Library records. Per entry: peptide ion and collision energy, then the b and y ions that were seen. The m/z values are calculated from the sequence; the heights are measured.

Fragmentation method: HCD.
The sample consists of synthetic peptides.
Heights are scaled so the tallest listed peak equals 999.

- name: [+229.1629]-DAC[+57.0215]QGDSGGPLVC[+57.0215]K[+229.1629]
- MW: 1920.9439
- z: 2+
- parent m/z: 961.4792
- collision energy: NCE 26
345.197/280 (b1);
376.276/290 (y1);
416.234/150 (b2);
536.306/599 (y2);
576.265/150 (b3);
635.375/200 (y3);
673.850/30 (y11++);
704.323/200 (b4);
761.345/90 (b5);
789.384/30 (y13++);
845.512/220 (y5);
876.372/999 (b6);
902.533/110 (y6);
959.555/200 (y7);
963.404/110 (b7);
1020.425/110 (b8);
1046.587/879 (y8);
1077.447/250 (b9);
1161.614/100 (y9);
1218.635/210 (y10);
1287.584/220 (b11);
1346.694/100 (y11);
1386.652/340 (b12);
1506.724/100 (y12);
1546.683/120 (b13);
1577.761/180 (y13)
//

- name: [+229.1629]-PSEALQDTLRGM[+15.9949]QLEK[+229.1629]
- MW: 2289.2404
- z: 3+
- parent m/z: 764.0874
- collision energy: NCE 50
253.163/110 (y2++);
376.276/999 (y1);
414.255/220 (b2);
505.318/280 (y2);
543.298/879 (b3);
614.335/909 (b4);
618.402/200 (y3);
727.419/470 (b5);
746.461/100 (y4);
855.477/200 (b6);
970.504/370 (b7);
1071.552/110 (b8);
1184.636/60 (b9)
//

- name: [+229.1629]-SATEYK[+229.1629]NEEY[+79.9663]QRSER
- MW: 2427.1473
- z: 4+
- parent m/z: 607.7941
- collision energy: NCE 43
175.119/999 (y1);
274.151/80 (y4++);
304.162/130 (y2);
317.202/210 (b1);
338.180/150 (y5++);
388.239/270 (b2);
391.194/440 (y3);
459.695/300 (y6++);
489.287/340 (b3);
524.216/130 (y7++);
549.928/30 (y10+++);
569.829/490 (b6++);
588.738/50 (y8++);
604.282/140 (y11+++);
618.330/859 (b4);
626.851/400 (b7++);
645.759/90 (y9++);
679.994/60 (b12+++);
691.372/300 (b8++);
704.658/110 (y14+++);
709.005/40 (b13+++);
752.019/370 (b14+++);
755.893/290 (b9++);
781.393/200 (b5);
941.437/60 (b11++)
//

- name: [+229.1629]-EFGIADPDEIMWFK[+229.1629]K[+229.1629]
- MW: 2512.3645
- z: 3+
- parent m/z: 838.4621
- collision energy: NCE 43
359.213/769 (b1);
367.270/40 (y2++);
376.276/539 (y1);
440.805/50 (y3++);
506.281/280 (b2);
533.844/120 (y4++);
563.303/829 (b3);
599.365/110 (y5++);
655.907/40 (y6++);
676.387/450 (b4);
720.428/70 (y7++);
733.534/200 (y2);
747.424/270 (b5);
826.468/120 (y9++);
862.451/999 (b6);
880.602/210 (y3);
1066.681/120 (y4);
1074.531/130 (b8);
1197.722/100 (y5);
1203.573/80 (b9);
1310.806/20 (y6);
1316.657/20 (b10);
1554.875/20 (y8)
//

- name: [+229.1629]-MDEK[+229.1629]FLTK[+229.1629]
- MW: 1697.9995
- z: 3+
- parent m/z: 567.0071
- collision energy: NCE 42
361.211/300 (b1);
376.276/809 (y1);
476.238/999 (b2);
477.323/789 (y2);
481.773/200 (b4++);
547.871/170 (y5++);
555.307/310 (b5++);
590.407/430 (y3);
605.280/300 (b3);
611.849/200 (b6++);
612.392/440 (y6++);
662.373/70 (b7++);
669.905/170 (y7++);
737.476/370 (y4);
1109.607/40 (b5);
1222.691/30 (b6)
//

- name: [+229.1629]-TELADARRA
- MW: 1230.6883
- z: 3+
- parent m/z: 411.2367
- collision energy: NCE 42
201.632/959 (y3++);
237.151/999 (y4++);
246.156/210 (y2);
331.218/330 (b1);
386.725/60 (y7++);
402.257/60 (y3);
460.260/839 (b2);
473.294/30 (y4);
573.345/160 (b3);
588.321/30 (y5);
644.382/50 (b4);
759.409/90 (b5)
//

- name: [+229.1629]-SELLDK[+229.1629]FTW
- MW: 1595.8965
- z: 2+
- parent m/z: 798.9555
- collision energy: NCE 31
205.097/10 (y1);
306.145/30 (y2);
317.202/120 (b1);
446.245/290 (b2);
559.329/240 (b3);
572.853/340 (b6++);
646.387/569 (b7++);
672.413/190 (b4);
696.911/679 (b8++);
787.440/999 (b5);
810.471/749 (y4);
925.498/190 (y5);
1038.582/140 (y6);
1144.698/10 (b6);
1151.666/160 (y7);
1280.709/90 (y8);
1291.766/10 (b7)
//

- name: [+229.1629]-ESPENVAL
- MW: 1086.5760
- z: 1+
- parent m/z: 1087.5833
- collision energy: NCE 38
203.139/20 (y2);
359.213/929 (b1);
446.245/909 (b2);
543.298/50 (b3);
642.346/30 (y6);
672.340/480 (b4);
786.383/999 (b5);
885.452/260 (b6);
956.489/100 (b7)
//

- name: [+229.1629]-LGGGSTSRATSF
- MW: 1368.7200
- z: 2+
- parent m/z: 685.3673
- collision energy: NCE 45
166.086/669 (y1);
253.118/619 (y2);
343.254/999 (b1);
400.276/490 (b2);
457.297/400 (b3);
473.269/410 (b8++);
514.244/70 (y11++);
514.319/889 (b4);
581.304/160 (y5);
601.351/979 (b5);
602.828/80 (b11++);
668.336/150 (y6);
702.398/689 (b6);
769.384/80 (y7);
789.430/370 (b7);
970.459/100 (y10);
1027.480/470 (y11)
//

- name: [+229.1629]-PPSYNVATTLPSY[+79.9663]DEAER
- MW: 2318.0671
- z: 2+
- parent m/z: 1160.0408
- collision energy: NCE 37
175.119/999 (y1);
304.162/170 (y2);
375.199/410 (y3);
504.241/959 (y4);
511.308/280 (b3);
619.268/110 (y5);
674.371/260 (b4);
788.414/509 (b5);
862.298/80 (y6);
887.482/370 (b6);
948.407/80 (y16++);
958.520/320 (b7);
1046.383/539 (y8);
1059.567/210 (b8);
1260.514/90 (y10);
1273.699/270 (b10);
1361.562/120 (y11);
1432.599/90 (y12)
//

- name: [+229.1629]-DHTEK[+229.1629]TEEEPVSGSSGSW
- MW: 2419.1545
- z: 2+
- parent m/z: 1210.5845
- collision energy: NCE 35
205.097/160 (y1);
292.129/90 (y2);
345.197/480 (b1);
482.256/130 (b2);
583.304/60 (b3);
667.268/100 (y7);
712.346/90 (b4);
779.393/999 (b9++);
827.920/659 (b10++);
877.454/779 (b11++);
920.970/310 (b12++);
949.481/200 (b13++);
992.997/230 (b14++);
1036.513/100 (b15++);
1065.024/180 (b16++);
1069.604/120 (b5);
1108.540/180 (b17++);
1170.652/80 (b6);
1299.694/100 (b7);
1428.737/160 (b8);
1557.780/330 (b9)
//

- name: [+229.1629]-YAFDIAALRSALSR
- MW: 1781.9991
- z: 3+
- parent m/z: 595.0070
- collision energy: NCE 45
175.119/619 (y1);
262.151/100 (y2);
345.206/40 (y6++);
375.235/80 (y3);
393.234/280 (b1);
437.267/60 (y8++);
446.272/90 (y4);
464.271/380 (b2);
472.785/70 (y9++);
529.327/380 (y10++);
533.304/280 (y5);
611.339/160 (b3);
625.858/20 (b9++);
660.375/30 (y12++);
669.374/40 (b10++);
695.894/70 (y13++);
726.366/999 (b4);
839.450/110 (b5);
910.487/80 (b6);
981.524/50 (b7)
//

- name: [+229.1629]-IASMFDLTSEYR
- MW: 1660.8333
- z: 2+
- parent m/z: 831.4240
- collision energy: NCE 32
175.119/360 (y1);
338.182/709 (y2);
343.254/789 (b1);
414.291/390 (b2);
467.225/40 (y3);
501.323/240 (b3);
554.257/60 (y4);
632.364/230 (b4);
655.305/50 (y5);
768.389/969 (y6);
779.432/160 (b5);
883.416/110 (y7);
894.459/999 (b6);
1007.543/230 (b7);
1030.484/150 (y8);
1108.591/170 (b8);
1161.525/120 (y9);
1195.623/60 (b9);
1248.557/320 (y10);
1319.594/739 (y11);
1324.666/300 (b10);
1487.729/130 (b11)
//

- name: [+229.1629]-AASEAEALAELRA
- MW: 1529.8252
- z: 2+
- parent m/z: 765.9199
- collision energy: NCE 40
246.156/240 (y2);
301.207/969 (b1);
359.240/969 (y3);
372.244/500 (b2);
459.276/300 (b3);
488.283/140 (y4);
559.320/150 (y5);
588.319/539 (b4);
659.356/509 (b5);
672.404/260 (y6);
743.441/220 (y7);
788.399/819 (b6);
859.436/999 (b7);
943.521/200 (y9);
972.520/190 (b8);
1043.557/190 (b9);
1159.595/230 (y11);
1230.632/190 (y12)
//